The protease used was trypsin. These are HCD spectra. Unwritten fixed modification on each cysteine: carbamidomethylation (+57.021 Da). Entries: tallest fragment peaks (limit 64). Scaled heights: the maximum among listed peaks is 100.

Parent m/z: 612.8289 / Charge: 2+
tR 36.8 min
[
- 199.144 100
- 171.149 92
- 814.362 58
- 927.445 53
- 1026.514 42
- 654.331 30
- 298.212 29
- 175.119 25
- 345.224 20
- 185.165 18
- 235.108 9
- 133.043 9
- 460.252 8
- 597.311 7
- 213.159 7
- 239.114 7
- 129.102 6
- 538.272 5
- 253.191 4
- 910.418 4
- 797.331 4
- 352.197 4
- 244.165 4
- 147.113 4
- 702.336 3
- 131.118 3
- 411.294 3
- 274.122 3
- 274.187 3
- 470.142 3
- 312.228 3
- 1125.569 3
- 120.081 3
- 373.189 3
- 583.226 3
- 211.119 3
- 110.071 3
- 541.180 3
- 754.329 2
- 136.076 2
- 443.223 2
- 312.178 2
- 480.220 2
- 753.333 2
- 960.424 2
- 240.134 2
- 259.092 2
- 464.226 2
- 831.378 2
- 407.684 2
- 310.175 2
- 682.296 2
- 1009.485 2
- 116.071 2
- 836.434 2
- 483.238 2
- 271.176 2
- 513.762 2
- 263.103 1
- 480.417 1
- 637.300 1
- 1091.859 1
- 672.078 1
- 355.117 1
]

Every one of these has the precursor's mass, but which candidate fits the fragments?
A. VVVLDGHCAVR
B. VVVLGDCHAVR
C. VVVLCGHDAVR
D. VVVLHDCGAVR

Candidate C: VVVLCGHDAVR. b and y ions matched: 13 for A, 13 for B, 15 for C and 13 for D.

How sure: 99%
Ions assigned:
immonium H	110.071
immonium C(cam)	133.043
a2	171.149
y1	175.119
VL-CO internal	185.165
b2	199.144
VL internal	213.159
LC internal	274.122
y2	274.187
b3	298.212
VVL internal	312.228
y3	345.224
CGH internal	355.117
VLC internal	373.189
y7 2+	407.684
b4	411.294
y4-NH3	443.223
y4	460.252
y8 2+	464.226
CGHD internal	470.142
y9 2+	513.762
y5	597.311
y6-NH3	637.300
y6	654.331
y7-NH3	797.331
y7	814.362
y8-NH3	910.418
y8	927.445
y9-NH3	1009.485
y9	1026.514